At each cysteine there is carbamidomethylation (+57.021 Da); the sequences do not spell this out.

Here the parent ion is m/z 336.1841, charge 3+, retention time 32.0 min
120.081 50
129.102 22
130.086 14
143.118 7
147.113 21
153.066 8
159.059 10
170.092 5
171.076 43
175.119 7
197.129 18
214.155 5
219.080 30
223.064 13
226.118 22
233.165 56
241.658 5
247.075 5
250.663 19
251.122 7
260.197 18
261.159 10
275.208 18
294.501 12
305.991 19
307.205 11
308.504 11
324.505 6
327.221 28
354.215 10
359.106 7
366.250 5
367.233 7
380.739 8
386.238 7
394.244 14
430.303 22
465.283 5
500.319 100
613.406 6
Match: N(deam)MFLPQKK
Posterior probability: 99%
Lower-ranked matches: none found
Molecular formula: C46H75N11O12S | Calculated monoisotopic mass: 1005.5317 Da | Error: -1.3 ppm | Matched intensity: 59% | Bonds covered: 5 of 7 | Source protein: Cullin-5 (CUL5, Q93034) | Protein positions: 744-751 | Organism: Homo sapiens | Neutral mass: 1005.530 Da
Fragment ions:
120.081: immonium F
129.102: y(1)-H2O
130.086: y(1)-NH3
147.113: y(1)
219.080: a(2)
226.118: int PQ
233.165: int FL-CO
247.075: b(2)
250.663: y(4)^2
261.159: int FL
275.208: y(2)
307.205: y(5)^2
354.215: int PQK
380.739: y(6)^2
386.238: y(3)-NH3
500.319: y(4)
613.406: y(5)

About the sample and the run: Organism(s): Homo sapiens. Digest: trypsin. Ions fragmented via HCD.